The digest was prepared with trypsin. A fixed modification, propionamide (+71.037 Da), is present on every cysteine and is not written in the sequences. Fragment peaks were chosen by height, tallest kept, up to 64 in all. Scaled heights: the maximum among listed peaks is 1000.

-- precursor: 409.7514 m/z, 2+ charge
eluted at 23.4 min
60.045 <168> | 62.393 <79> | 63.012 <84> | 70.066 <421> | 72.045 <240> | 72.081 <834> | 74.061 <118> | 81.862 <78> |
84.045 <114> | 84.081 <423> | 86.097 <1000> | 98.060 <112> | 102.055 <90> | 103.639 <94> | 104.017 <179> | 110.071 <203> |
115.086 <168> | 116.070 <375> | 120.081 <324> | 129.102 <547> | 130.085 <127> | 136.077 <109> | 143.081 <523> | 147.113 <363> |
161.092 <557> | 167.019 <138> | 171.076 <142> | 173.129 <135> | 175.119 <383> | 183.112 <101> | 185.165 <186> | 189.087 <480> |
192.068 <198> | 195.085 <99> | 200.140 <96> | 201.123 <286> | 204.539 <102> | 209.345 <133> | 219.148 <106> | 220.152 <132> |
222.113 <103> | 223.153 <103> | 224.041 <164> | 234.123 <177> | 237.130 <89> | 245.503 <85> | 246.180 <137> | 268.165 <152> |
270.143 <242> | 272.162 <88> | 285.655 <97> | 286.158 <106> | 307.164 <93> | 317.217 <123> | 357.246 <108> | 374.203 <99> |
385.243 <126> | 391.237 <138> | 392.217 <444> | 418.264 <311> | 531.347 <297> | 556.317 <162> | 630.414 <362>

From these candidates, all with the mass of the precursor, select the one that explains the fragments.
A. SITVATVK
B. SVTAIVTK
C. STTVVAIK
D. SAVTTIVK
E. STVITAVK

Option E. Tally of matched b and y ions: 4 for A, 2 for B, 3 for C, 2 for D and 7 for E.

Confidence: 0.99
Peak identities:
a1	60.05
imm. V	72.08
imm. T	74.06
imm. K-NH3	84.08
imm. L/I	86.10
y1-H2O	129.10
y1-NH3	130.09
y1	147.11
a2	161.09
b2-H2O	171.08
b2	189.09
y4-NH3++	201.12
y2	246.18
b3-H2O	270.14
y3	317.22
internal VITA	385.24
y4	418.26
y5	531.35
y6	630.41